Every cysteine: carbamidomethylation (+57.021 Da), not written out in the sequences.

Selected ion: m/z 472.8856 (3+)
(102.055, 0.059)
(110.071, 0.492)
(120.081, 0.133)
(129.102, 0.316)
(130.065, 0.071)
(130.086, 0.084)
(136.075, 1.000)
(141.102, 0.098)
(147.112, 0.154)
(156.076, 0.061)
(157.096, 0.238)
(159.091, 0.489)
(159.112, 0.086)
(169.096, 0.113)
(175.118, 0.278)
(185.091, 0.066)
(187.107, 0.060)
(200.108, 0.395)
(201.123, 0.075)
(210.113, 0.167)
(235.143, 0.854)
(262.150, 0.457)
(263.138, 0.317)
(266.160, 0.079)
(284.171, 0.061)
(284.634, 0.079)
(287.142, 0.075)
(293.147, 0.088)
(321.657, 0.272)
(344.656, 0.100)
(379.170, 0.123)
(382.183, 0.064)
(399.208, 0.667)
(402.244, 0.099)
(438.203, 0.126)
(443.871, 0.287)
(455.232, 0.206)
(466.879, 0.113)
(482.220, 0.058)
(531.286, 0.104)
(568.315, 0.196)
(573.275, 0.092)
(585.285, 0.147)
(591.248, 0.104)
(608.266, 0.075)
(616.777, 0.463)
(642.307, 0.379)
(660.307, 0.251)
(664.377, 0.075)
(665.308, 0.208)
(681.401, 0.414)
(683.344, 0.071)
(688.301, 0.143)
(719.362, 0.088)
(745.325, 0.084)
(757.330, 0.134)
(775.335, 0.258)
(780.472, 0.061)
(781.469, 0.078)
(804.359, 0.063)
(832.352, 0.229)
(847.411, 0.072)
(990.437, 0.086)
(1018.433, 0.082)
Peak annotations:
  110.07 imm H
  120.08 imm F
  157.10 a2
  159.09 imm W
  175.12 y1
  185.09 b2
  200.11 y3++
  262.15 y2
  284.63 y4-NH3++
  293.15 y4++
  321.66 y5++
  379.17 y6++
  382.18 y3-NH3
  399.21 y3
  443.87 y11+++
  466.88 precursor-H2O+++
  573.28 int(PFRGD)
  585.29 y4
  608.27 y10-NH3++
  616.78 y10++
  642.31 y5
  660.31 b6
  665.31 y11++
  688.30 int(PFRGDN(+0.98))
  757.33 y6
  775.34 b7
  804.36 a8
  832.35 b8
  990.44 a9
  1018.43 b9
Matches:
1. SPFRGDN(+0.98)GWHSR, 99%
Modifications: deamidation on N7
Molecular formula: C61H85N21O19
Error: +1.3 ppm
Matched intensity: 55%
Bonds covered: 8 of 11
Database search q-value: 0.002

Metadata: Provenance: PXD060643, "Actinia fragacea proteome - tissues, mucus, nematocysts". Derived from Actinia fragacea. Conditions of this sample: extract: SDT buffer protein extract, trypsin digest. Peptides were produced with trypsin as the protease. The experiment used Q Exactive HF as its mass spectrometer.